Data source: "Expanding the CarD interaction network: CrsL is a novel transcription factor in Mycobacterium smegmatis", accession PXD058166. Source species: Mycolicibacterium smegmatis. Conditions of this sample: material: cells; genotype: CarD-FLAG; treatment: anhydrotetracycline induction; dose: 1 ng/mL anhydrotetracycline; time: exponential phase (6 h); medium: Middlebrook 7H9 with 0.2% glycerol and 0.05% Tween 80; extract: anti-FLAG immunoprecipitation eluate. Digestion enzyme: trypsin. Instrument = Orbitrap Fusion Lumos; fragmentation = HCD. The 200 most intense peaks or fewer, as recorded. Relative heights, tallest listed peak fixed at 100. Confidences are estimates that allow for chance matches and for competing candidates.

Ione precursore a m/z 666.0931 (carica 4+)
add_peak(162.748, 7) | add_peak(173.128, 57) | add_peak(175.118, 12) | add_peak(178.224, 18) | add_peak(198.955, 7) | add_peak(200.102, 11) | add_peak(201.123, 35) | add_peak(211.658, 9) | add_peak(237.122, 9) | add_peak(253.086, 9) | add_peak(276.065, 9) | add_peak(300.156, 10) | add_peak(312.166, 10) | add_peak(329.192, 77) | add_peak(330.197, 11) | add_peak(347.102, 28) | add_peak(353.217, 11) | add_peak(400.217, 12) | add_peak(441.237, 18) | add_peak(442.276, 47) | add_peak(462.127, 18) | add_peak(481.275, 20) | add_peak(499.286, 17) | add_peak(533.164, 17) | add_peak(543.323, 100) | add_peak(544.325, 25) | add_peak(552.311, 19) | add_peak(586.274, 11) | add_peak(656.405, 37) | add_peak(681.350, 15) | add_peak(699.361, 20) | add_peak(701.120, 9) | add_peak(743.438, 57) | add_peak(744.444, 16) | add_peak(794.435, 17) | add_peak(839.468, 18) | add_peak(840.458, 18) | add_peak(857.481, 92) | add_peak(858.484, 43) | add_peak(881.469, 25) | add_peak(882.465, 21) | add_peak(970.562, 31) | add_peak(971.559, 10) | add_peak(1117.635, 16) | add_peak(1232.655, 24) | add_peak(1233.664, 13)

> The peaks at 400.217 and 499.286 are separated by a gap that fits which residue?
Gap of 99.069 observed, consistent with residue mass 99.068 for valine (V).

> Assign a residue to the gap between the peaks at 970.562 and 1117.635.
They sit 147.073 apart, and that matches phenylalanine (F) (residue mass 147.068).

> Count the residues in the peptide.
25 amino acid residues.

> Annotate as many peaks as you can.
y1 at 175.118; y3 at 329.192; y4 at 442.276; y5 at 543.323; y6 at 656.405; y7 at 743.438; y8 at 857.481; y9 at 970.562; y10 at 1117.635; y11 at 1232.655; b2 at 201.123; b4 at 400.217; b5 at 499.286; b7 at 699.361; y3-NH3 at 312.166; y8-H2O at 839.468; y8-NH3 at 840.458; b5-H2O at 481.275; b6-H2O at 552.311; b7-H2O at 681.350; b8-H2O at 794.435; b9-H2O at 881.469; a2 at 173.128; internal AQ at 200.102; internal DC[+57.0215] at 276.065; internal VAE at 300.156; internal ADC[+57.0215] at 347.102; internal DC[+57.0215]AD at 462.127; y3 13C at 330.197; y5 13C at 544.325; y7 13C at 744.444; y8 13C at 858.484; b9-H2O 13C at 882.465; y9 13C at 971.559; y11 13C at 1233.664

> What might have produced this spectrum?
{"SIAQVAELSIADC[+57.0215]ADFLNSLTLGPR": "99%"}